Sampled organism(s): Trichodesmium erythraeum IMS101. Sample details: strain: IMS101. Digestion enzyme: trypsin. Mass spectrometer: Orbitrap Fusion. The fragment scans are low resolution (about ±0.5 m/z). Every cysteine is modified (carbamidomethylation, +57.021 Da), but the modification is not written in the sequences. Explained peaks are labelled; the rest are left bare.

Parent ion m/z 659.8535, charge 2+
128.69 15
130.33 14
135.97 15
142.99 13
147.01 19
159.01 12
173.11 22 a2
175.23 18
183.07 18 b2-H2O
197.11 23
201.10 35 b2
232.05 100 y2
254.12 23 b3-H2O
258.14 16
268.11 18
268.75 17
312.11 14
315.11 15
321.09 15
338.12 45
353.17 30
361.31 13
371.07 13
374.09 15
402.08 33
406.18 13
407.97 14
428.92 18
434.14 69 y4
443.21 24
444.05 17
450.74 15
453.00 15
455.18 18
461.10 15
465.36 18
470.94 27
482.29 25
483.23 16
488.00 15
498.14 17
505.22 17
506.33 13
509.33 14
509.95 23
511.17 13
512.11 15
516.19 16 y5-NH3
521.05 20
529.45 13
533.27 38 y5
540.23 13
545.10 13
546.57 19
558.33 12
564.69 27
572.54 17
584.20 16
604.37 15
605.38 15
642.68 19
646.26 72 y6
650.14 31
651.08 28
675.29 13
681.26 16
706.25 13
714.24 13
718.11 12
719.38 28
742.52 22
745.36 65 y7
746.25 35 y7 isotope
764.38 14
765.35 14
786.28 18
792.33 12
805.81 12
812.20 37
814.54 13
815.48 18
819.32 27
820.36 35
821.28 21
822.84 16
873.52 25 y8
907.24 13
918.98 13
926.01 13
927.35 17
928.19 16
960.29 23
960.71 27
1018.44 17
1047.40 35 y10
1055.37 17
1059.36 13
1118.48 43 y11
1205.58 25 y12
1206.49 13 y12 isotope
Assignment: ISASSQVLVSN(deam)GR (confidence 98%)
Modifications: deamidation on N11 | Formula: C54H95N17O21 | Mass error: +2.7 ppm | Share of listed intensity explained: 29% | Source protein: Amino acid permease-associated region (Tery_1903, Q114B6) | Precursor neutral mass: 1317.692 Da | Residues whose order the peaks leave open: S10-N11, G12-R13